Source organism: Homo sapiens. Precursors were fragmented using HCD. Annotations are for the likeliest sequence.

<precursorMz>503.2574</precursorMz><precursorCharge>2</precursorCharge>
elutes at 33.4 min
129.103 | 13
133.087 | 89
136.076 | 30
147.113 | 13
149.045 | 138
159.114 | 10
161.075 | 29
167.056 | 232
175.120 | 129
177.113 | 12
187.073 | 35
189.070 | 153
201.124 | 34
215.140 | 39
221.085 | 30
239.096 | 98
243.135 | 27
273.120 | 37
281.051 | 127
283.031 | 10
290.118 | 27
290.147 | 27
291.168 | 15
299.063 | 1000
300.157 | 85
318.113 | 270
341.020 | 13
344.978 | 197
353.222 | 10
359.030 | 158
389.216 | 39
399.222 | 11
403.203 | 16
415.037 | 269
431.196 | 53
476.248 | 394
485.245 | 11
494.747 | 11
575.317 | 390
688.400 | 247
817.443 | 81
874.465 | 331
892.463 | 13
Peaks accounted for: 161.075 [a2]; 175.120 [y1]; 187.073 [GE internal]; 189.070 [b2]; 215.140 [EL-CO internal]; 243.135 [EL internal]; 273.120 [y2-NH3]; 290.118 [a3]; 290.147 [y2]; 300.157 [GEL internal]; 318.113 [b3]; 389.216 [y3]; 399.222 [GELV internal]; 403.203 [a4]; 431.196 [b4]; 476.248 [y4]; 494.747 [parent-NH3++]; 575.317 [y5]; 688.400 [y6]; 817.443 [y7]; 874.465 [y8]
Candidates:
1. MGELVSVDR | 0.99
Modifications: none
Formula: C41H72N12O15S
Error: +4.1 ppm
Cleavages seen: 8 of 8